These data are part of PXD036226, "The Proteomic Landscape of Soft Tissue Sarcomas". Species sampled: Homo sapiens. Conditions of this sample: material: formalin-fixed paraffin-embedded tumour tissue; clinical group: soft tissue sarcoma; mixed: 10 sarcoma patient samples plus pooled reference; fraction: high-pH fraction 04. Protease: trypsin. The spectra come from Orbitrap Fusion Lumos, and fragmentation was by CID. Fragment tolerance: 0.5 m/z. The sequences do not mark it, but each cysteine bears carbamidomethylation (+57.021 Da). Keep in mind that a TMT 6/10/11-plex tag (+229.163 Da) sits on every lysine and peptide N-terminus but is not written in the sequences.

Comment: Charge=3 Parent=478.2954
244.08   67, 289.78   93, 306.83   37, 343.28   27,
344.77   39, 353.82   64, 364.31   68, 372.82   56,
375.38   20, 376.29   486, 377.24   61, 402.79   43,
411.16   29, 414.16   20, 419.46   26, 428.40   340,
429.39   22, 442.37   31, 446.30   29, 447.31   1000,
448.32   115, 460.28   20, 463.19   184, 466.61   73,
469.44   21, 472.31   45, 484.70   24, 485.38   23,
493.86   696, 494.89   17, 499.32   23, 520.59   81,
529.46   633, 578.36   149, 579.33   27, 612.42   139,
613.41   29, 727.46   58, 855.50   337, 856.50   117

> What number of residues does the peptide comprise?
The peptide is 9 residues long.

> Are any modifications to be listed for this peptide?
No.

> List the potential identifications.
1) IVGLDQMAK 0.99

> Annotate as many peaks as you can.
* 289.78 = y3++
* 306.83 = b4++
* 343.28 = b1
* 353.82 = y4++
* 364.31 = b5++
* 376.29 = y1
* 377.24 = y1 M+1
* 411.16 = y5++
* 428.40 = b6++
* 442.37 = b2
* 447.31 = y2
* 448.32 = y2 M+1
* 493.86 = b7++
* 499.32 = b3
* 520.59 = b8-H2O++
* 529.46 = b8++
* 578.36 = y3
* 579.33 = y3 M+1
* 612.42 = b4
* 613.41 = b4 M+1
* 727.46 = b5
* 855.50 = b6
* 856.50 = b6 M+1